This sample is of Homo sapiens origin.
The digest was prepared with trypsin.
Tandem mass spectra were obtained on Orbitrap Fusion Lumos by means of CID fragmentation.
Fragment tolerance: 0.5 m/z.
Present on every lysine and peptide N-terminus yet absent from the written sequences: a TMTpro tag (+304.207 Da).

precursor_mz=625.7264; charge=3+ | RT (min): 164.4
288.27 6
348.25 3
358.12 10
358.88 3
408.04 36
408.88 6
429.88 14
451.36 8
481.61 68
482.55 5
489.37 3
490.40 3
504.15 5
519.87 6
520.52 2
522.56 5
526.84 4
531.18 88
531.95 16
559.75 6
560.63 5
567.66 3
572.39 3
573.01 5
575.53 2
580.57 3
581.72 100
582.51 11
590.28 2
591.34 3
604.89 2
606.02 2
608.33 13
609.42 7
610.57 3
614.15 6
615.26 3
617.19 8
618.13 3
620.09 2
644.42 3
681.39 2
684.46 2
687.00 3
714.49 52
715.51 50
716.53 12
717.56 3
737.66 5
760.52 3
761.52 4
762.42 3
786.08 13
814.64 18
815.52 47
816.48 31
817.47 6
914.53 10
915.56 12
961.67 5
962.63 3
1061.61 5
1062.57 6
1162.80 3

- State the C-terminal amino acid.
  R, that is, arginine.

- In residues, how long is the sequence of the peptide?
  The peptide is 14 residues long.

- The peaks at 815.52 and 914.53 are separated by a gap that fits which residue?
  A gap of 99.01 fits valine (V), residue mass 99.07.

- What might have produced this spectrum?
  LLLAVFVTPLTDLR
Est. probability: 99%
Other possibilities: -

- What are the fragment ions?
  y2 288.27, y6++ or b4++ 358.12, y7++ or b5++ 408.04, b6++ 481.61, b7++ or y9++ 531.18, b8++ 581.72, b3 644.42, y6 714.49, b5 814.64, y7 815.52, y7 isotope 816.48, y8 914.53, b6 961.67, b6 isotope 962.63, y9 1061.61

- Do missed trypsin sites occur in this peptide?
  Zero.

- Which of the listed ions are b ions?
  b3, b5, b6 and b8.

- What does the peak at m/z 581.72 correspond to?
  The m/z 581.72 peak is b8++, meaning the first 8 residues (LLLAVFVT), charge 2+.

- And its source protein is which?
  DNA mismatch repair protein Msh2 (MSH2, P43246), residues 431 to 444.